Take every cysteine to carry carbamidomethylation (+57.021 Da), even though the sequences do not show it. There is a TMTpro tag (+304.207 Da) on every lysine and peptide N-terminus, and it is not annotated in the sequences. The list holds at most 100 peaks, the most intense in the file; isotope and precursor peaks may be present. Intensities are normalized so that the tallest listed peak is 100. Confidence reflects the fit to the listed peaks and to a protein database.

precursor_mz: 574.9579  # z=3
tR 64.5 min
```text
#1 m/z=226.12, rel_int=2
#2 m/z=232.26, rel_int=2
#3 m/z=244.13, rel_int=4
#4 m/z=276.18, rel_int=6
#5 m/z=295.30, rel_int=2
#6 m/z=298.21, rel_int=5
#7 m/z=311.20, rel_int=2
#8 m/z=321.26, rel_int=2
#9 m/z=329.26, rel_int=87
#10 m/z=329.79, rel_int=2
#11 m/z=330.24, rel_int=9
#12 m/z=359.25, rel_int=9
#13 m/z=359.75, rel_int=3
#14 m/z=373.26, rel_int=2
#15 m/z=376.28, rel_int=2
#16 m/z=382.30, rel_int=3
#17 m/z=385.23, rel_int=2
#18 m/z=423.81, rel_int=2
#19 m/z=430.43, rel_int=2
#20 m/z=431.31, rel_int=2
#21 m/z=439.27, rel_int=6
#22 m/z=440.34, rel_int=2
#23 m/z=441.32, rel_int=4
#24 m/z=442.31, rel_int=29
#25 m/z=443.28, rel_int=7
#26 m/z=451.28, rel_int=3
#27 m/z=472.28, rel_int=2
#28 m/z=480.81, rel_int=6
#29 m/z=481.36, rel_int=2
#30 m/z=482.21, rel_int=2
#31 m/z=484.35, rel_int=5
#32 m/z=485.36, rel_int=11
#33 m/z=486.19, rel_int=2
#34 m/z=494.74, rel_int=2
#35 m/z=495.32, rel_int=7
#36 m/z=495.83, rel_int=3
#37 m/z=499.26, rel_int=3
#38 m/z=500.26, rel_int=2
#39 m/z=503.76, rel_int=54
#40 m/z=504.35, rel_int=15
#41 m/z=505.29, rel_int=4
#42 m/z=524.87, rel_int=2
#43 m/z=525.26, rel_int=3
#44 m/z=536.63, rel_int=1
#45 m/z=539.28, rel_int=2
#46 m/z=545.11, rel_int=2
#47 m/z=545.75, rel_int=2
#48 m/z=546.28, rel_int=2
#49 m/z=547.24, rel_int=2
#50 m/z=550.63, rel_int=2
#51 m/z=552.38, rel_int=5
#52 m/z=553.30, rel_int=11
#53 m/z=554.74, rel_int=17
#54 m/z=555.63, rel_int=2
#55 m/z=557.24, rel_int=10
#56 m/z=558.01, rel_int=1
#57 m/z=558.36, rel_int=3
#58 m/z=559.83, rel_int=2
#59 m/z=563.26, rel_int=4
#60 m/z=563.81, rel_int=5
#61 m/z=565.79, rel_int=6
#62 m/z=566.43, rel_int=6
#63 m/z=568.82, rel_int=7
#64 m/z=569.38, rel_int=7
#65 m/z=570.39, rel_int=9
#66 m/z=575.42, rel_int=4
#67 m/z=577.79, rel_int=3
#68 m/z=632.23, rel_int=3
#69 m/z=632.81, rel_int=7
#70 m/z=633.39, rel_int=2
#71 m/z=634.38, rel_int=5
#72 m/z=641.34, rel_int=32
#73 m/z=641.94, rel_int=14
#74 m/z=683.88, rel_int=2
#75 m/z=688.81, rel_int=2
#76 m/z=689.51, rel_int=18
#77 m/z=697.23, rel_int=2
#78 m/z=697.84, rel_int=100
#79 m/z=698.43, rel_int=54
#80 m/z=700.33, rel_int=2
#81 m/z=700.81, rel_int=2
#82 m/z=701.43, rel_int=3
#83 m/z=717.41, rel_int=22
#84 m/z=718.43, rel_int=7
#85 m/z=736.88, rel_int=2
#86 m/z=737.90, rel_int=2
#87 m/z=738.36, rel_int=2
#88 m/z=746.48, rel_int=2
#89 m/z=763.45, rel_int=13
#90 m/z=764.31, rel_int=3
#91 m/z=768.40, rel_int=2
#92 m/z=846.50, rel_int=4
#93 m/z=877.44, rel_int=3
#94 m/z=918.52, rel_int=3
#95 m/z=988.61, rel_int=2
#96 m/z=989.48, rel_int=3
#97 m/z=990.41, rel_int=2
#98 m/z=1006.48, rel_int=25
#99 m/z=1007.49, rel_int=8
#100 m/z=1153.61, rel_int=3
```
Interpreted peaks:
* 697.84 = b9 2+
* 329.26 = y3
* 503.76 = b6 2+
* 641.34 = b8 2+
* 442.31 = y4
* 1006.48 = b6
* 717.41 = y6
* 763.45 = b4
* 553.30 = y5-NH3
* 570.39 = y5
* 359.25 = y6 2+
* 1007.49 = b6 isotope
* 718.43 = y6 isotope
* 443.28 = y4 isotope
* 480.81 = y8 2+
* 552.38 = y5-H2O
* 634.38 = b3
* 846.50 = y7
* 877.44 = b5
* 764.31 = b4 isotope
* 989.48 = b6-NH3
* 1153.61 = b7
* 311.20 = y3-H2O
* 232.26 = y2
* 376.28 = b1
* 990.41 = b6-NH3 isotope
Candidate peptides:
1) AEEENEFQIPGR: near certain, 99%
PTMs: only the fixed ones | Calculated mass: 1721.8545 Da | Error: -1.5 ppm | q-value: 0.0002 | Protein match: Spartin (SPART, Q8N0X7) | Residues: 342-353 | Organism: Homo sapiens | Measured neutral mass: 1721.852 Da

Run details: Origin (species): Homo sapiens. The protease here was trypsin. Tandem mass spectra were obtained on Orbitrap Fusion Lumos by means of CID fragmentation. Low-resolution MS/MS; allow 0.5 m/z on fragment masses.